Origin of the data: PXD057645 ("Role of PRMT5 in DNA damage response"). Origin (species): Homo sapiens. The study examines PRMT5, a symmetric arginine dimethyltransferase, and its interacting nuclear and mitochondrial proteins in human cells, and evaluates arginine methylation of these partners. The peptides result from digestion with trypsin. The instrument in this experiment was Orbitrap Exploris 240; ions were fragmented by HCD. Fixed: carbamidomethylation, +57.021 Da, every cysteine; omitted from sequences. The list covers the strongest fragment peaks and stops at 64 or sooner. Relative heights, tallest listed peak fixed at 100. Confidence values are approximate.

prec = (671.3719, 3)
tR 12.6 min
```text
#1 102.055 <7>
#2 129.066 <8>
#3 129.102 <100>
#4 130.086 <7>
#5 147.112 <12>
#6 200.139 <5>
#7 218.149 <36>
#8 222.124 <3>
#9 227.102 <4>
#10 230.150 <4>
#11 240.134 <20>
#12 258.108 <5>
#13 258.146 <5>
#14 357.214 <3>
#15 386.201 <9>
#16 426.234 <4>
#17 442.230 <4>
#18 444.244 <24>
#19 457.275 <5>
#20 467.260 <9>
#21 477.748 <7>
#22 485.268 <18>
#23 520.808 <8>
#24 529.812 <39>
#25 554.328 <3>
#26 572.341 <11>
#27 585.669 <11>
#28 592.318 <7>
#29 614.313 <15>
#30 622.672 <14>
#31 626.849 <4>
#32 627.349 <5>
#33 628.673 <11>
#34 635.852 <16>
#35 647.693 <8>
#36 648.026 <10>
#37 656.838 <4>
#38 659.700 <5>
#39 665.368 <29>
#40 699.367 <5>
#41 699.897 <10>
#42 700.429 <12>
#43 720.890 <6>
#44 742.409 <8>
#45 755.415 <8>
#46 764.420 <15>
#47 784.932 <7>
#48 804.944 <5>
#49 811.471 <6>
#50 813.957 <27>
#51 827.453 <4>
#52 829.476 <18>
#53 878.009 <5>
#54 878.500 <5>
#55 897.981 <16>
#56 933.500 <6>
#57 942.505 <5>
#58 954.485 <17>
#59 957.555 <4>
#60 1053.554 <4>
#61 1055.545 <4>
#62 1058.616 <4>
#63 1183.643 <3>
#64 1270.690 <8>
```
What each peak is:
ion	m/z
imm E	102.055
b2	129.066
y1-H2O	129.102
y1-NH3	130.086
y1	147.112
y2-H2O	200.139
y2	218.149
internal-PE	227.102
internal-TK	230.150
internal-EK-H2O	240.134
b3	258.108
internal-EK	258.146
internal-EKV	357.214
b4	386.201
y4-H2O	426.234
internal-KPDT	442.230
y4	444.244
a5	457.275
b5-H2O	467.260
b9^2	477.748
b5	485.268
y9-H2O^2	520.808
y9^2	529.812
y5-H2O	554.328
y5	572.341
y15^3	585.669
b11^2	592.318
b6	614.313
y11-H2O^2	626.849
y11-H2O^2 M+1	627.349
y11^2	635.852
y17^3	647.693
y17^3 M+1	648.026
b12^2	656.838
prec-H2O^3	665.368
internal-PDTKEK	699.367
y12^2	699.897
y6	700.429
b13^2	720.890
b7	742.409
y13-H2O^2	755.415
y13^2	764.420
b14^2	784.932
y14-H2O^2	804.944
y7-H2O	811.471
y14^2	813.957
y7	829.476
y15^2	878.009
b16^2	897.981
b17^2	933.500
b9	954.485
b10	1055.545
y9	1058.616
y11	1270.690
Sequence: AGEKVEKPDTKEKKPEAK (prob. 99%)
Modified residues: none; Chemical formula: C87H150N24O30; Precursor mass error: -0.5 ppm; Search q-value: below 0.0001; Source protein: Large ribosomal subunit protein eL6 (RPL6, Q02878); Taxon: Homo sapiens; Neutral mass: 2011.094 Da; Stretches of unproven order: P8-D9, P15-E16